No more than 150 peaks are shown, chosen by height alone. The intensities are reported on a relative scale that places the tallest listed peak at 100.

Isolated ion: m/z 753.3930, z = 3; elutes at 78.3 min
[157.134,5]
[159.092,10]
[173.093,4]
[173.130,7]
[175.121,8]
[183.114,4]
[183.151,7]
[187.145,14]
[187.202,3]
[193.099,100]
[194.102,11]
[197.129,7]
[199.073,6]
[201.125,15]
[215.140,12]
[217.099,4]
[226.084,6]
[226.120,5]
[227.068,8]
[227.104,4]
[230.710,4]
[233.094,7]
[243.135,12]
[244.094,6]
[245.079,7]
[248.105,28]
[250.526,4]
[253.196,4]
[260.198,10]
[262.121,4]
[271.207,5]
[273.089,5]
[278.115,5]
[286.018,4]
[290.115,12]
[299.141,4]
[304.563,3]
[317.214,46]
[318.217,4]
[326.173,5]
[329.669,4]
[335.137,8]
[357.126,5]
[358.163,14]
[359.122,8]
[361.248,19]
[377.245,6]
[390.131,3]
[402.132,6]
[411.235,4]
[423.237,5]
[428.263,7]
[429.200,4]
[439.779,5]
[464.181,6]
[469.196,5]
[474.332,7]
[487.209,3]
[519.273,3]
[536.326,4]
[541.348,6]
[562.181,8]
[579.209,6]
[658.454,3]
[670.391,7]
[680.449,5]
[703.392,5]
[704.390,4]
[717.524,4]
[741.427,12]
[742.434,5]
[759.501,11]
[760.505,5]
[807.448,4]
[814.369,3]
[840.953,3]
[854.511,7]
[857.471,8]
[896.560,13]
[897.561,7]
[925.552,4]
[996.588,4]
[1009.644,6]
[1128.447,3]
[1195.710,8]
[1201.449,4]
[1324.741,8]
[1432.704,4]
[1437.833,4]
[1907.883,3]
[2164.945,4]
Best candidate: (+57.02)-YNEDLELEDAIHTAILTLK
Match confidence: more likely than not
Could also be: YNE(+57.02)DLELEDAIHTAILTLK [less likely]
The peaks do not settle the modification site.
Interpreted peaks for the first candidate:
  193.099 a1
  194.102 a1 isotope
  260.198 y2
  335.137 b2
  358.163 EDL internal
  359.122 NED internal
  361.248 y3
  423.237 AIHT internal
  429.200 LEDA internal
  439.779 y8-H2O++
  464.181 b3
  474.332 y4
  487.209 EDLE internal
  562.181 b4-NH3
  579.209 b4
  658.454 y6
  759.501 y7
  760.505 y7 isotope
  896.560 y8
  897.561 y8 isotope
  1009.644 y9
  1195.710 y11
  1437.833 y13

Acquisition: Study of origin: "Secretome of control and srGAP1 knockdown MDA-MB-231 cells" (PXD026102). Species: Homo sapiens. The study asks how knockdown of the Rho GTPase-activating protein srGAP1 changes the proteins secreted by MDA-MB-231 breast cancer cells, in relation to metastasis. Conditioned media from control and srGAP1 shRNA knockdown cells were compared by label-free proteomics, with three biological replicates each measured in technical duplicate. Sample details: strain: MDA-MB-231; material: conditioned medium (secretome); health: breast cancer; time: 48 h conditioning. Enzyme: trypsin. The mass spectrometer used for acquisition was Q Exactive HF.